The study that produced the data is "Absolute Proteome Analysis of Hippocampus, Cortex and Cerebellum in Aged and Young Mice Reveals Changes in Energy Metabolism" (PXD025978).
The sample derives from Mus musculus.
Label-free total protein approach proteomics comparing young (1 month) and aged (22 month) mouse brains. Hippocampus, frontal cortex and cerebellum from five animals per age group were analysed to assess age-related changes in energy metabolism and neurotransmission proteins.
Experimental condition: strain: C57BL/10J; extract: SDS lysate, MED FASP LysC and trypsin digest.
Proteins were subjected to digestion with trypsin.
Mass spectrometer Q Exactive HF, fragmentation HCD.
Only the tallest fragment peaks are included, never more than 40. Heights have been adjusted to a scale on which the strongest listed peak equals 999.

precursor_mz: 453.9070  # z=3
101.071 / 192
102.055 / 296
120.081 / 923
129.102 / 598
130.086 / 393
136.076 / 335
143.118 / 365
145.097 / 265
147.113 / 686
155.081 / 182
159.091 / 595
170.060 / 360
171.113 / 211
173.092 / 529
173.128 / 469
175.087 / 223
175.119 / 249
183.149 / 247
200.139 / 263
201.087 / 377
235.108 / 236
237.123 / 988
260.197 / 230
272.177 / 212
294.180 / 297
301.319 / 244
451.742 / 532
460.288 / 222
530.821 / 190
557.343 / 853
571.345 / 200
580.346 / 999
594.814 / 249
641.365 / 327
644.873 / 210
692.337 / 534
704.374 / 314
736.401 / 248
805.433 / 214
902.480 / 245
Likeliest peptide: WLGTPIEEMRK
Reliability: probable
Molecular formula: C61H98N16O17S | Calculated monoisotopic mass: 1358.7017 Da | Precursor mass error: -1.8 ppm | Share of listed intensity explained: 28% | Cleavages seen: 4 of 10 | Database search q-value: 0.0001 | Protein match: Poly(ADP-ribose) glycohydrolase (Parg, O88622) | Protein positions: 446-456 | Observed mass: 1358.699 Da | Stretches of unproven order: W1-T4, E7-R10
Peak annotations: 147.11 is y1, 129.10 is y1-H2O, 159.09 is Imm-W, 692.34 is y5, 451.74 is y7^2, 130.09 is y1-NH3, 102.06 is Imm-E, 902.48 is y7, 805.43 is y6, 272.18 is a2